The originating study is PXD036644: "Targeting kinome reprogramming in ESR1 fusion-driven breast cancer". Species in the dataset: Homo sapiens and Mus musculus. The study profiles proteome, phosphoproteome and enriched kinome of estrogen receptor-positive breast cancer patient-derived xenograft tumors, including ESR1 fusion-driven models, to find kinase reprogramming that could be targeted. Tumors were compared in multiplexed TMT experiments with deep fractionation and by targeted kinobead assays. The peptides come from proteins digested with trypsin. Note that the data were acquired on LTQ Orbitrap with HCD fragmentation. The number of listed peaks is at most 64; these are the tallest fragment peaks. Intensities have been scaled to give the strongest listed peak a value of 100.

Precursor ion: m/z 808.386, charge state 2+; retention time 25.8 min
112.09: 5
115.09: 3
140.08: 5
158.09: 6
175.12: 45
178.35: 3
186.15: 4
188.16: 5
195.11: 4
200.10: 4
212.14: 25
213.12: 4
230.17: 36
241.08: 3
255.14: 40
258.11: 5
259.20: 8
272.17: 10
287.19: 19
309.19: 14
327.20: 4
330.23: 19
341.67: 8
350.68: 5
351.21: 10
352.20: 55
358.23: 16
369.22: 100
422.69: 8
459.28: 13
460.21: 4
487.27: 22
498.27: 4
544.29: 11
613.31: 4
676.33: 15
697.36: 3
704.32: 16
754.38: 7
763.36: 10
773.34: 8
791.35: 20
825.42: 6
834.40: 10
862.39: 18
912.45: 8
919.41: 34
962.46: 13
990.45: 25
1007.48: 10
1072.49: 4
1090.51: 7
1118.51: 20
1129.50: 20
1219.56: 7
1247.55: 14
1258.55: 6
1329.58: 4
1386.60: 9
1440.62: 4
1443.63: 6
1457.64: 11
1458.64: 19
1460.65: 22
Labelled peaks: 175.12 [y1+], 272.17 [y2+], 369.22 [y3+], 498.27 [y4+], 697.36 [y6+], 754.38 [y7+], 825.42 [y8+], 912.45 [y9+], 1072.49 [y10+], 1129.50 [y11+], 1258.55 [y12+], 1329.58 [y13+], 287.19 [b1+], 358.23 [b2+], 487.27 [b3+], 544.29 [b4+], 704.32 [b5+], 791.35 [b6+], 862.39 [b7+], 919.41 [b8+], 990.45 [b9+], 1118.51 [b10+], 1247.55 [b11+], 158.09 [y1-NH3+], 255.14 [y2-NH3+], 351.21 [y3-H2O+], 352.20 [y3-NH3+], 773.34 [b6-H2O+], 259.20 [a1+], 330.23 [a2+], 459.28 [a3+], 676.33 [a5+], 763.36 [a6+], 834.40 [a7+], 962.46 [a9+], 1090.51 [a10+], 1219.56 [a11+], 195.11 [internal PP], 200.10 [internal AQ], 258.11 [internal QE], 112.09 [Imm-R-NH3], 230.17 [whole tag]
Candidate sequences: {"(+229.16)-GAEGC(+57.02)SAGAQEPPR": "confident"}
PTMs: a TMT 6/10/11-plex tag on the N-terminus and carbamidomethylation on C5
Share of listed intensity explained: 80%
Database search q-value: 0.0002
Observed mass: 1614.757 Da
Order taken from the database: none